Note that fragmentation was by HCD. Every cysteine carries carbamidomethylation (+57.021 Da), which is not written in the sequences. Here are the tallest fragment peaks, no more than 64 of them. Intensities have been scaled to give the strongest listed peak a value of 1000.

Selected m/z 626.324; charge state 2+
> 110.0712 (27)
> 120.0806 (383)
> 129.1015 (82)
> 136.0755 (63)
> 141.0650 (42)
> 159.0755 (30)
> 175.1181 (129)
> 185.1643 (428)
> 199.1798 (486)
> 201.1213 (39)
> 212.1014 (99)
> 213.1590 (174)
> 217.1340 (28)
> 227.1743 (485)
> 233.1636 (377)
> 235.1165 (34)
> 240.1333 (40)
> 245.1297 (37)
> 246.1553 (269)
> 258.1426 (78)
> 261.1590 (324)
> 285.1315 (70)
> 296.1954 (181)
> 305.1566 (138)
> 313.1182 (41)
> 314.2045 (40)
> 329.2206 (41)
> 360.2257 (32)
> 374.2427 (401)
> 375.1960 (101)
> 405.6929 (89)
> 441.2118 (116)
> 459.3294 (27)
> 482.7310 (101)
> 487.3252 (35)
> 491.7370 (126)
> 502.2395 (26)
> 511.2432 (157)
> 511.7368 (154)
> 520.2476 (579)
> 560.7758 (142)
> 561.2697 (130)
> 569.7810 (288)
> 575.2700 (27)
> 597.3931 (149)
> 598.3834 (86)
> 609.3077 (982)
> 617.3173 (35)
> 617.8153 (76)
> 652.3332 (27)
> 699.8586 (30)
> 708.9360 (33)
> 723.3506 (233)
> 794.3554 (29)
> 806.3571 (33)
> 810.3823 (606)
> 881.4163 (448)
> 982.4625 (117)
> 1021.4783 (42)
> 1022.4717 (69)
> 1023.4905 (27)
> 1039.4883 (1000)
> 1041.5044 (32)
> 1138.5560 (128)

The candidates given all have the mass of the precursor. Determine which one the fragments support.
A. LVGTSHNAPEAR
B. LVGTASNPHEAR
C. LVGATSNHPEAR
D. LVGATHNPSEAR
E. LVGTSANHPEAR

Candidate B.

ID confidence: confident
Interpreted peaks: {"y_1 +R": 175.1181, "y_2 +A": 246.1553, "y_3 +E": 375.1960, "y_5 +PH": 609.3077, "y_6 +N": 723.3506, "y_7 +S": 810.3823, "y_7++": 405.6929, "y_8 +A": 881.4163, "y_8++": 441.2118, "y_9 +T": 982.4625, "y_9++": 491.7370, "y_10 +G": 1039.4883, "y_10++": 520.2476, "y_11 +V": 1138.5560, "y_11++": 569.7810, "b_2 +LV": 213.1590, "y_9-H2O++": 482.7310, "y_10-H2O": 1021.4783, "y_10-H2O++": 511.2432, "y_10-NH3++": 511.7368, "y_11-H2O++": 560.7758, "y_11-NH3++": 561.2697, "a_2": 185.1643, "p-H2O++": 617.3173, "p-NH3++": 617.8153, "int(GT-H2O)": 141.0650, "int(GT)": 159.0755, "int(NP)": 212.1014, "int(PH)": 235.1165, "int(VGT-H2O)": 240.1333, "int(VGT)": 258.1426, "imm(H)": 110.0712}